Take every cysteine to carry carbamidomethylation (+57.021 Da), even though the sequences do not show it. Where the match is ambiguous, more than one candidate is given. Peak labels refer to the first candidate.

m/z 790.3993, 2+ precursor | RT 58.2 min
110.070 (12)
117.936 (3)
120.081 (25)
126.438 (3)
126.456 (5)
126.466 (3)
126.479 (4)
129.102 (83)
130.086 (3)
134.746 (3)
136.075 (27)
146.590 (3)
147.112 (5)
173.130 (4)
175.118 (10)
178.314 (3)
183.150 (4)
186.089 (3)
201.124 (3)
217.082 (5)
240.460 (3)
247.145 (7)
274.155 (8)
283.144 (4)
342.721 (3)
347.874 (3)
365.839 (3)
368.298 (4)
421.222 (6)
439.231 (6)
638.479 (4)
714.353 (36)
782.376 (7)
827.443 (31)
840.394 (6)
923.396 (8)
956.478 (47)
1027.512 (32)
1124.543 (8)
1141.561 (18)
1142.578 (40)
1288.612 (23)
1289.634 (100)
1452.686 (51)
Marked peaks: 175.12: y1, 714.35: y6, 827.44: y7, 956.48: y8, 1027.51: y9, 1141.56: y10, 1288.61: y11, 439.23: b3, 1124.54: y10-NH3, 274.16: b2-H2O, 421.22: b3-H2O, 120.08: imm. F, 136.08: imm. Y
Possible sequences:
- KYFNAEIGTFFSR | 0.99
Mods: none | Elemental formula: C75H106N18O20 | Monoisotopic mass: 1578.7831 Da | Error: +0.6 ppm | Share of listed intensity explained: 41% | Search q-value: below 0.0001 | Protein: Alanine--tRNA ligase (ALA1, A0A8S8ZG11) | Measured neutral mass: 1578.784 Da | Stretches of unproven order: K1-Y2, G8-S12

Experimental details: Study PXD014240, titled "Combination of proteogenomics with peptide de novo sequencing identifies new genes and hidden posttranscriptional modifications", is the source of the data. The sample is from Sordaria macrospora. Conditions of this sample: strain: R19027 (wild type); genotype: wild type; genome: PRJNA391581; material: mycelium; time: 7 days; medium: BMM liquid medium; method: trypsin digestion, pH 8. Enzyme used for proteolysis: trypsin.